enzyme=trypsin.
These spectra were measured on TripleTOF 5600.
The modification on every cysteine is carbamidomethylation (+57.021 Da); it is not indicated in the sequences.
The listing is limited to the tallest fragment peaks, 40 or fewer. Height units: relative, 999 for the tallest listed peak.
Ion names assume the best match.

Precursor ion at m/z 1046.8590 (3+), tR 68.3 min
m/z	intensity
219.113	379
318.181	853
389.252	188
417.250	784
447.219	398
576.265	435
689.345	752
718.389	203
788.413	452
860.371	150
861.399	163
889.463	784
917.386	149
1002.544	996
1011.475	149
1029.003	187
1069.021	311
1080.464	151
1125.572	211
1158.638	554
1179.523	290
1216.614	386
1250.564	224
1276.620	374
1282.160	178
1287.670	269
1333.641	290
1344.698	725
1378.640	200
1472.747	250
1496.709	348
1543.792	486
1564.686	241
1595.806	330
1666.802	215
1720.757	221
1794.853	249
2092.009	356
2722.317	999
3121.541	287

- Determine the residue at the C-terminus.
  K, that is, lysine.

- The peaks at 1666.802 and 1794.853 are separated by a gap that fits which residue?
  The interval measures 128.051 and matches glutamine (Q), residue mass 128.059.

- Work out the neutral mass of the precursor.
  Taking the proton mass 1.00728 off the m/z and then multiplying by 3 gives 3137.555 Da.

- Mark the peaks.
  y27 at 2722.32 | y9 at 1002.54 | b3 at 318.18 | b4 at 417.25 | y8 at 889.46 | y6 at 689.35 | y13 at 1344.70 | y11 at 1158.64 | y15 at 1543.79 | y7 at 788.41 | y5 at 576.27 | y4 at 447.22 | b2 at 219.11 | b13 at 1276.62 | b15 at 1496.71 | b14 at 1333.64 | y12 at 1287.67 | y14 at 1472.75 | b18 at 1794.85 | b17 at 1666.80 | b7 at 718.39 | a4 at 389.25

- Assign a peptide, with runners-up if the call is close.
  AFVVPGFTDADGVGYVAQGEGVLTVIENGEK (0.99)

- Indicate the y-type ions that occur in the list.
  y4, y5, y6, y7, y8, y9, y11, y12, y13, y14, y15 and y27.

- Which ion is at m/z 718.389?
  You are looking at b7 at m/z 718.389, which corresponds to the first 7 residues (AFVVPGF), charge 1+.

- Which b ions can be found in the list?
  b2, b3, b4, b7, b13, b14, b15, b17 and b18.

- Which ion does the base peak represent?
  Peak at m/z 2722.317, assigned y27: the last 27 residues (PGFTDADGVGYVAQGEGVLTVIENGEK), charge 1+.